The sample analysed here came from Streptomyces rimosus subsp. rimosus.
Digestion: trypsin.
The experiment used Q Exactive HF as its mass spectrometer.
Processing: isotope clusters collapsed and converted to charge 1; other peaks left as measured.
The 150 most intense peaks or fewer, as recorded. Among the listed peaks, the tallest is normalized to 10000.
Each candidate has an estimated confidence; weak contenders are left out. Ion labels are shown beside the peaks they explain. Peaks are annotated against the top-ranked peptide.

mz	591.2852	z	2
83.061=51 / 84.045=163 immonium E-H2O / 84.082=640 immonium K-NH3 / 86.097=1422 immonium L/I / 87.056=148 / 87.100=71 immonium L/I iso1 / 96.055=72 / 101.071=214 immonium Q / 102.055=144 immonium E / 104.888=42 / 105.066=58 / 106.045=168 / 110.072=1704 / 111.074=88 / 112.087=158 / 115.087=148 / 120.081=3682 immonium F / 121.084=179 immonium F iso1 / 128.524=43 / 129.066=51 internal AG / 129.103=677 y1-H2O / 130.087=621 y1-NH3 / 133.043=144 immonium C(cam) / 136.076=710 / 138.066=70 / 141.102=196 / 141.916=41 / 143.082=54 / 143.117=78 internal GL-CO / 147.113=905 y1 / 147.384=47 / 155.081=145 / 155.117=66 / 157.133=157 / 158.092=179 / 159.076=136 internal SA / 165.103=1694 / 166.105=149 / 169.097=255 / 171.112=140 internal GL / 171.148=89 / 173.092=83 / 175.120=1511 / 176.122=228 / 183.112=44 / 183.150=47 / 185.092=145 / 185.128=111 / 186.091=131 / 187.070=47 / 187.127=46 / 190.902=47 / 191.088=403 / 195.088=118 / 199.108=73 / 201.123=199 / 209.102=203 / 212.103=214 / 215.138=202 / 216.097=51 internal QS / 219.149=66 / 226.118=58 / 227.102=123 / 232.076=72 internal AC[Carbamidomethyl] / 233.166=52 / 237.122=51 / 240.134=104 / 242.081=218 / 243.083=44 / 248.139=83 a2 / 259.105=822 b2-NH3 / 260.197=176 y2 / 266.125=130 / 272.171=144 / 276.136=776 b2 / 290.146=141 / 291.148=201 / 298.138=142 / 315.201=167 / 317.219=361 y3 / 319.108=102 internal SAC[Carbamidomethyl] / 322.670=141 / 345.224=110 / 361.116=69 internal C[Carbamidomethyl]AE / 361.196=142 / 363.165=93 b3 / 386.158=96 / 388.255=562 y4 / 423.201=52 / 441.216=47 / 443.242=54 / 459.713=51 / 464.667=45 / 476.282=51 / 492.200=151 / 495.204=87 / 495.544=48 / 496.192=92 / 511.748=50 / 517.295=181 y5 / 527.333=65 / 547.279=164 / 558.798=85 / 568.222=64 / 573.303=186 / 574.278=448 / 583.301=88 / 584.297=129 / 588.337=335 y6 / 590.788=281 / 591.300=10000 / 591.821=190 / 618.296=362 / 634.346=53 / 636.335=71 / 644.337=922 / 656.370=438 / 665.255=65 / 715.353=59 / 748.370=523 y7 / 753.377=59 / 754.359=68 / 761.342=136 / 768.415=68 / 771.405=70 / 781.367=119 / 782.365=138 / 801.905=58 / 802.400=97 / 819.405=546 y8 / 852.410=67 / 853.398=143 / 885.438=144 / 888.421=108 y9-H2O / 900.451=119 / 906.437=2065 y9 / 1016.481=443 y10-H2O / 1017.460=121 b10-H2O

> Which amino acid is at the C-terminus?
Lysine, i.e. K.

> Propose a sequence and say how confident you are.
FQSAC[Carbamidomethyl]AEAGLK
Probability: 99%
Also possible: none in contention

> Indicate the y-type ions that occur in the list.
y1, y2, y3, y4, y5, y6, y7, y8 and y9.